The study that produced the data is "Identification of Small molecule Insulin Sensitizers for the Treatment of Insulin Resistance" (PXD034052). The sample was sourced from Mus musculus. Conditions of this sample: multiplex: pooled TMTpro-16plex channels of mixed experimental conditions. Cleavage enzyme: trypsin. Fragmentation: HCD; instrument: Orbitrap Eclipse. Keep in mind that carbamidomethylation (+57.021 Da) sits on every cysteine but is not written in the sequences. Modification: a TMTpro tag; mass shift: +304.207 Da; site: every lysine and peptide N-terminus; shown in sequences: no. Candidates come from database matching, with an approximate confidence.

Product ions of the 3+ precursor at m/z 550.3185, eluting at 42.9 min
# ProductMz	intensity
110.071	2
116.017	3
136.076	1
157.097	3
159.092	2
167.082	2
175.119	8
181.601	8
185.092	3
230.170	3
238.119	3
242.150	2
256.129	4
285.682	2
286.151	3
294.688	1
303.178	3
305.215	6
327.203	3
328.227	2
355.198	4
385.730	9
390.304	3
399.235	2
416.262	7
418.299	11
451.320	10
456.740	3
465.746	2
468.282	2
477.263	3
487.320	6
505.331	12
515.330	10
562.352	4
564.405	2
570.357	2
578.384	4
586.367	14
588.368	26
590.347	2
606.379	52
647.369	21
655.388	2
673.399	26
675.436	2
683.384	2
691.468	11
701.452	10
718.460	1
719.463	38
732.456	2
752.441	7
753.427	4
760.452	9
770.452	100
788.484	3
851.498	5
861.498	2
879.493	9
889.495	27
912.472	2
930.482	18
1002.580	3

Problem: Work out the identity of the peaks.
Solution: 175.119 = y1 | 303.178 = y2 | 416.262 = y3 | 515.330 = y4 | 586.367 = y5 | 673.399 = y6 | 770.452 = y7 | 385.730 = y7++ | 930.482 = y8 | 465.746 = y8++ | 418.299 = b1 | 505.331 = b2 | 606.379 = b3 | 719.463 = b4 | 879.493 = b5 | 286.151 = y2-NH3 | 399.235 = y3-NH3 | 655.388 = y6-H2O | 752.441 = y7-H2O | 753.427 = y7-NH3 | 912.472 = y8-H2O | 456.740 = y8-H2O++ | 487.320 = b2-H2O | 588.368 = b3-H2O | 701.452 = b4-H2O | 390.304 = a1 | 578.384 = a3 | 691.468 = a4 | 851.498 = a5 | 157.097 = internal PS-CO | 167.082 = internal PS-H2O | 185.092 = internal PS | 238.119 = internal PSA-H2O | 242.150 = internal LQ | 256.129 = internal PSA | 355.198 = internal PSAV | 468.282 = internal PSAVL | 305.215 = cleaved tag

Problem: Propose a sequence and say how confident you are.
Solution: LSTLCPSAVLQR
Confidence: very high, 99%